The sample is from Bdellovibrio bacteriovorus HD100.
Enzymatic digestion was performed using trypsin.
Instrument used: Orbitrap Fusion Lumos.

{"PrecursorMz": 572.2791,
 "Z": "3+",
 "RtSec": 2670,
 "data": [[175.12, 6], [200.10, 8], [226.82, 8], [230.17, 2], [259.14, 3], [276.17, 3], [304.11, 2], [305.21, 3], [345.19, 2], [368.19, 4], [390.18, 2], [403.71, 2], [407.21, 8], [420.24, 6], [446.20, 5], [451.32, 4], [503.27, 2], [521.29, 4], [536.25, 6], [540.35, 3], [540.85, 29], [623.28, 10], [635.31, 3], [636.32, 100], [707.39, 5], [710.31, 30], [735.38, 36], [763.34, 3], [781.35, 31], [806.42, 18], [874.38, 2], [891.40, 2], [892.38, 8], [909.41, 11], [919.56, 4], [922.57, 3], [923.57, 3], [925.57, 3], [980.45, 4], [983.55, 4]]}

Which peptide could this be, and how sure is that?
(tmtpro)-DTDVAQASSEMTR
Confidence in the match: 99%

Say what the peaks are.
y1+ = 175.12, internal AQ = 200.10, y2-NH3+ = 259.14, y2+ = 276.17, internal SSE = 304.11, intact tag = 305.21, y3-NH3+ = 390.18, y3+ = 407.21, b1+ = 420.24, y8-H2O++ = 446.20, b2-H2O+ = 503.27, b2+ = 521.29, y4+ = 536.25, y5+ = 623.28, b3+ = 636.32, a4+ = 707.39, y6+ = 710.31, b4+ = 735.38, y7-H2O+ = 763.34, y7+ = 781.35, b5+ = 806.42, y8-H2O+ = 891.40, y8-NH3+ = 892.38, y8+ = 909.41, y9+ = 980.45